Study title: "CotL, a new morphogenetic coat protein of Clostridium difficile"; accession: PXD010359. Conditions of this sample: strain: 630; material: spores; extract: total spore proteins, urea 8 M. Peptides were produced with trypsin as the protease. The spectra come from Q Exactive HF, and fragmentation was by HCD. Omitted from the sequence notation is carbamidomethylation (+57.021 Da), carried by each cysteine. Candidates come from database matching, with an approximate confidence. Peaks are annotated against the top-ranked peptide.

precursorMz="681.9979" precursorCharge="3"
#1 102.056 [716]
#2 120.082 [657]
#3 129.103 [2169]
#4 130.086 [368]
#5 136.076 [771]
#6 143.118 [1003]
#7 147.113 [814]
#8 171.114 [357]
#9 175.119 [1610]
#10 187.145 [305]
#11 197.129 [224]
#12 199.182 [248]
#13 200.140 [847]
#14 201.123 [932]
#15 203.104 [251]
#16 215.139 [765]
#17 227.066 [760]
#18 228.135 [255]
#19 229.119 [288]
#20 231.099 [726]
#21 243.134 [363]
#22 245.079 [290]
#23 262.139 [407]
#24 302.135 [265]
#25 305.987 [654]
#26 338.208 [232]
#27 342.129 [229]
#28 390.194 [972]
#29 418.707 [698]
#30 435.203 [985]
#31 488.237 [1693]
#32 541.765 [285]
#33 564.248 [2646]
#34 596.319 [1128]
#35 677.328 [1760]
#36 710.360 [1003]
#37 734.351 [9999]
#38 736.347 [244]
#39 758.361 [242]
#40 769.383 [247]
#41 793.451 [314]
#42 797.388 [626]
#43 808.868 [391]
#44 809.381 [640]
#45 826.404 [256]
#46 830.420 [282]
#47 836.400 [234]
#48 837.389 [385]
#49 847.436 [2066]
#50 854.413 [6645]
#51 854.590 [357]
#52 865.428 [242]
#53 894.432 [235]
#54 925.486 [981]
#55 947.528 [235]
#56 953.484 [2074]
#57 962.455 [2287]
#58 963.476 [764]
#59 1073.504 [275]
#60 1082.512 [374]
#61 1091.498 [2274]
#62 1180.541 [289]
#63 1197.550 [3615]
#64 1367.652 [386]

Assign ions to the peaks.
y1 +R = 175.119, y3 +ME = 435.203, y4 +E = 564.248, y5 +I = 677.328, y6 +G = 734.351, y7 +I = 847.436, y8 +D = 962.455, y9 +E = 1091.498, b5 = 596.319, b6 +N = 710.360, b7 +S = 797.388, b8 +G = 854.413, b9 +V = 953.484, b10 +E = 1082.512, b10(2+) = 541.765, b11 +D = 1197.550, b13 +IG = 1367.652, y7-NH3 = 830.420, y9-H2O = 1073.504, b7-H2O(2+) = 390.194, b8-H2O = 836.400, b8-NH3 = 837.389, b8-H2O(2+) = 418.707, b11-NH3 = 1180.541, a9 = 925.486, internal-IG-CO = 143.118, internal-IG = 171.114, internal-NL-CO = 200.140, internal-LD-CO = 201.123, internal-IE-CO = 215.139, internal-ED-H2O = 227.066, internal-NL = 228.135, internal-LD = 229.119, internal-IE = 243.134, internal-ED = 245.079, immonium E = 102.056

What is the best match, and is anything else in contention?
RPNLDNSGVEDIGIEMER, probability 0.99

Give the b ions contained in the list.
b5, b6, b7, b8, b9, b10, b11 and b13.

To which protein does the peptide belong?
Dihydrolipoyl dehydrogenase (CD630_07230, Q189R5), residues 266 to 283.

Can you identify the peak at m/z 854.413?
The peak at m/z 854.413 is assigned to b8, which represents the first 8 residues (RPNLDNSG), charge 1+.

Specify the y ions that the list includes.
y1, y3, y4, y5, y6, y7, y8 and y9.